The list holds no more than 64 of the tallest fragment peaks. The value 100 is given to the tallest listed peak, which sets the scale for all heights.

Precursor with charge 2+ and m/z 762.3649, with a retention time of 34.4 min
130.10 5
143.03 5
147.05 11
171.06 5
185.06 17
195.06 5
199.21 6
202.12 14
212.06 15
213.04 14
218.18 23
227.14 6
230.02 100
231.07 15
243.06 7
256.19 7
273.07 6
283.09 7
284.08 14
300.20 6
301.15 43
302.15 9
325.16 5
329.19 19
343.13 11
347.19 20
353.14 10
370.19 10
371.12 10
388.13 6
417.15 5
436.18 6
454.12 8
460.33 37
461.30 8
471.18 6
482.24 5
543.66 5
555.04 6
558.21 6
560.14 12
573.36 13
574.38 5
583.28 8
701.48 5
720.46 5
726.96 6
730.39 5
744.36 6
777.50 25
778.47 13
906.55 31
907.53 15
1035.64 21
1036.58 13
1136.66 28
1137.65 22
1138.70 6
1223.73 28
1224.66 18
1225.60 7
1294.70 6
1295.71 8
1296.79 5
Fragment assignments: y1 = 147.05, y2 = 218.18, y3 = 347.19, y4 = 460.33, y5 = 573.36, y6 = 720.46, y7 = 777.50, y8 = 906.55, y9 = 1035.64, y10 = 1136.66, y11 = 1223.73, y12 = 1294.70, b2 = 230.02, b3 = 301.15, b4 = 388.13, y1-NH3 = 130.10, y3-H2O = 329.19, b2-H2O = 212.06, b3-H2O = 283.09, b3-NH3 = 284.08, b4-H2O = 370.19, b4-NH3 = 371.12, b5-H2O = 471.18, b7-NH3 = 730.39, a2 = 202.12, a3 = 273.07, y4 iso1 = 461.30, y5 iso1 = 574.38, y7 iso1 = 778.47, y8 iso1 = 907.53, y9 iso1 = 1036.58, y10 iso1 = 1137.65, y11 iso1 = 1224.66
Candidates, best first:
* DNASTEEGFIIEAK, probability 0.99
PTMs: none
Calculated mass: 1522.7151 Da
Mass error: +0.1 ppm
Explained intensity: 72%
Backbone bonds with an ion: 12 of 13
Observed mass: 1522.715 Da
Order not fixed by the main ion series: D1-N2

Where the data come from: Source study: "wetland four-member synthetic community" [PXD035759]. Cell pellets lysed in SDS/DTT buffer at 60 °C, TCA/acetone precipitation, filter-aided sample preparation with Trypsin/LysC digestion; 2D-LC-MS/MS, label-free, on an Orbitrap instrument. The sample: organism: Ruminiclostridium cellulolyticum + Desulfovibrio vulgaris + Methanospirillum hungatei + Methanosaeta concilii; strain: H10 + Hildenborough + JF-1 + GP6; material: cells (quad-culture cell pellet); medium: modified VM medium with 10 g/L cellulose. The digesting enzyme was trypsin. Acquisition details: instrument LTQ Orbitrap Elite, fragmentation HCD. MS2 resolution: low (0.5 m/z tolerance).